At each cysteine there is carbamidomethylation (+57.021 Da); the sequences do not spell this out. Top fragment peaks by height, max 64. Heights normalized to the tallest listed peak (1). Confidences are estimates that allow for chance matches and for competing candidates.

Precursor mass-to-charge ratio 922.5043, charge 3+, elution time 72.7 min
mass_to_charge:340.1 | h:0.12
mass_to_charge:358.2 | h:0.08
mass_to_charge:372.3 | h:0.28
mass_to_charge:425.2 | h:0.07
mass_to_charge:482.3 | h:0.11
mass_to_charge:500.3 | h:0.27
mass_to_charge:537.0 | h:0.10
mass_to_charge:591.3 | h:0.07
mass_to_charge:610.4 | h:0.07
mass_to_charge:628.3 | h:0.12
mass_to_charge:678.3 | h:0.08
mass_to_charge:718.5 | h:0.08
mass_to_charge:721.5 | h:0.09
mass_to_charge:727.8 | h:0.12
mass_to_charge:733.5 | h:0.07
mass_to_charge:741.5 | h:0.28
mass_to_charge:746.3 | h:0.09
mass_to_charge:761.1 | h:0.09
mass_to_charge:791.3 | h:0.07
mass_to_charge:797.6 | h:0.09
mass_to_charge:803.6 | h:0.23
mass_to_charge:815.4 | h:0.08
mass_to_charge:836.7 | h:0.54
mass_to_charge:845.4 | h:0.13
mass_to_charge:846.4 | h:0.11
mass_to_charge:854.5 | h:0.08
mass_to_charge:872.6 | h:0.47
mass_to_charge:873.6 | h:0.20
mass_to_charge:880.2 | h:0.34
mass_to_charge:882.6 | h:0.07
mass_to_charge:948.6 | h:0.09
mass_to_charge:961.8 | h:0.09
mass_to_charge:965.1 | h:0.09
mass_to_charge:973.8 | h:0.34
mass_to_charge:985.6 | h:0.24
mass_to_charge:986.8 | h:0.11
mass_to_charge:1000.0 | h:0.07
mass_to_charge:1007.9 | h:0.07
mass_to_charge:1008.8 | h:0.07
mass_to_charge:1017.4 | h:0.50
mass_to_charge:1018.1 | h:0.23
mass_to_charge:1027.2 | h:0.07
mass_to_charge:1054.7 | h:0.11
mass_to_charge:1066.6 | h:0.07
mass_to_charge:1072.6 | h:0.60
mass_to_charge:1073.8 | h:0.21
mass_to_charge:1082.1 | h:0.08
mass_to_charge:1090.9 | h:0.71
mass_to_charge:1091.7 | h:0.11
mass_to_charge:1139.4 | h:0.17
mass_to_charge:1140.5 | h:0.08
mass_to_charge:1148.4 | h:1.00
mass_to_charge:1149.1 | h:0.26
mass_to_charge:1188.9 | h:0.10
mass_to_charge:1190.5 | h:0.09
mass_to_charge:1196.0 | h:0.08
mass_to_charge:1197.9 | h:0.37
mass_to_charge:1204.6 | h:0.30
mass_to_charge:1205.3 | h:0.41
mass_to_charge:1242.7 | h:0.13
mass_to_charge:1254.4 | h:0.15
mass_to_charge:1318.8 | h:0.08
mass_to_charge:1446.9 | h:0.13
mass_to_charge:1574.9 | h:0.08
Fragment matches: b3-H2O (340.1), b3 (358.2), y3 (372.3), y4-H2O (482.3), y4 (500.3), y9²⁺ (537.0), y5-H2O (610.4), y5 (628.3), b6 (733.5), y6 (741.5), b14²⁺ (791.3), y21³⁺ (803.6), y22³⁺ (836.7), y7-H2O (854.5), y7 (872.6), y7 M+1 (873.6), b8 (948.6), y17²⁺ (973.8), y8 (985.6), y18-H2O²⁺ (1007.9), y18²⁺ (1017.4), y9-H2O (1054.7), y9 (1072.6), y9 M+1 (1073.8), y19-NH3²⁺ or y19-H2O²⁺ (1082.1), y19²⁺ (1090.9), y20²⁺ (1148.4), b21²⁺ (1197.9), y21²⁺ (1204.6), y11 (1242.7), y22²⁺ (1254.4), y23²⁺ (1318.8)
Interpretation: EEVIDFSKPFMSLGISIMIKKPQK
Confidence: 99%
Formula: C127H209N29O35S2
Monoisotopic mass: 2764.4907 Da
Error: +0.1 ppm
Precursor neutral mass: 2764.491 Da

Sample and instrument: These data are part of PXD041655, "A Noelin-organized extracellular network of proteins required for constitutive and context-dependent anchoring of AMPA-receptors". Organisms in this study: Mus musculus and Rattus norvegicus. Proteolysis: trypsin. The method of fragmentation was CID. Fragments were measured at unit resolution, so match them within 0.5 m/z.